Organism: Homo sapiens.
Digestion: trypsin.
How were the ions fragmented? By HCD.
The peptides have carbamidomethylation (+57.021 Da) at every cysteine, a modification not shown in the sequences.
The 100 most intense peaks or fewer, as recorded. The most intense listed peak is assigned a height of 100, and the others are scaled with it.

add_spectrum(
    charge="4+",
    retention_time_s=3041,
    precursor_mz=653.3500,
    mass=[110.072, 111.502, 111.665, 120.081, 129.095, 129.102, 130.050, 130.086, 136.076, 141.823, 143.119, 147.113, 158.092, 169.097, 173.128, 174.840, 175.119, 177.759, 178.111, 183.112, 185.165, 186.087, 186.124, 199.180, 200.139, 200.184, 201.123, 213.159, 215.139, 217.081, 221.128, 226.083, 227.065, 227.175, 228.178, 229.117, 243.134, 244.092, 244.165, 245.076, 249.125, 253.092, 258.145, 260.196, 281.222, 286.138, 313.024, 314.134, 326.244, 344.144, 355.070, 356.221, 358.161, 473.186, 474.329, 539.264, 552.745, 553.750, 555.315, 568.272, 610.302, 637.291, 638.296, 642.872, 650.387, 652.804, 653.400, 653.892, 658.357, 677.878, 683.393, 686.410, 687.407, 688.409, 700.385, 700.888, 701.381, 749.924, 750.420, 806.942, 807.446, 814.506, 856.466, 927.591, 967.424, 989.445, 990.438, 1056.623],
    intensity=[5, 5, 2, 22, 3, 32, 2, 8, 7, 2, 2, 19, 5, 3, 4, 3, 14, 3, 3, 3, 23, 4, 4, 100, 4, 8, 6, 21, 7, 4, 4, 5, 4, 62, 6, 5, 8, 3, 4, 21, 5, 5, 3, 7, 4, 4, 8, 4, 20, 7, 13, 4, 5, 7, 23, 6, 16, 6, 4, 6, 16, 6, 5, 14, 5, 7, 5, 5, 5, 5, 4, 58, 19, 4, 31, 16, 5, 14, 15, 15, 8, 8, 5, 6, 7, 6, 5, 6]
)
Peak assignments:
147.11,y1 +K
260.20,y2 +I
474.33,y4 +TL
686.41,y6 +PD
814.51,y7 +K
927.59,y8 +L
1056.62,y9 +E
642.87,y11(2+) +EV
700.39,y12(2+) +D
749.92,y13(2+) +V
806.94,y14(2+) +N
227.18,b2 +LL
326.24,b3 +V
683.39,b6 +LED
129.10,y1-18
130.09,y1-17
199.18,a2
158.09,AN-28 internal
185.17,LV-28 internal
186.09,AN internal
201.12,EV-28 internal
213.16,LV internal
215.14,TL internal
217.08,DT internal
227.07,ED-18 internal
229.12,EV internal
243.13,LE internal
245.08,ED internal
314.13,PDT internal
344.14,VDE internal
358.16,LED internal
473.19,DEVE internal
200.18,a2+i
228.18,b2+i
687.41,y6+i
688.41,y6+2i
700.89,y12(2+)+i
750.42,y13(2+)+i
807.45,y14(2+)+i
Peptide: LLVLEDEN(deam)ANVDEVELKPDTLIK (more likely than not, 75%) / LLVLEDENANVDEVELKPDTLIK picked at isotope +1 (less likely, 10%) / LLVLEDENAN(deam)VDEVELKPDTLIK (less likely, 10%)
From protein: Cullin-1 (CUL1, Q13616); Location: 648-670; Protein's organism: Homo sapiens; Neutral mass: 2609.371 Da